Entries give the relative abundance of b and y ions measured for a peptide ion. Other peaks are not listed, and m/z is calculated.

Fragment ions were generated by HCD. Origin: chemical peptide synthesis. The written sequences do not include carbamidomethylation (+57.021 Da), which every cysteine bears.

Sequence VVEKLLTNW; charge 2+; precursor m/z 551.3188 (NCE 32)
199.144	729 b2
205.097	969 y1
319.140	340 y2
328.187	100 b3
420.188	130 y3
456.282	80 b4
533.272	100 y4
569.366	450 b5
646.356	90 y5
682.450	270 b6
774.451	180 y6
783.497	200 b7
897.540	140 b8
903.493	999 y7
1002.562	220 y8

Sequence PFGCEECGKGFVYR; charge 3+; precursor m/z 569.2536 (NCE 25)
175.119	20 y1
245.128	100 b2
302.150	10 b3
385.221	10 y6^2+
437.251	20 y3
493.747	20 y8^2+
558.269	50 y9^2+
584.319	10 y4
622.790	30 y10^2+
641.341	130 y5
702.805	80 y11^2+
720.266	20 b6
731.316	999 y12^2+
804.850	719 y13^2+
826.457	40 y7
986.488	10 y8

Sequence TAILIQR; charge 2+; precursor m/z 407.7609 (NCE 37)
173.092	500 b2
175.119	410 y1
303.178	180 y2
416.262	549 y3
529.346	999 y4
642.430	609 y5
713.467	120 y6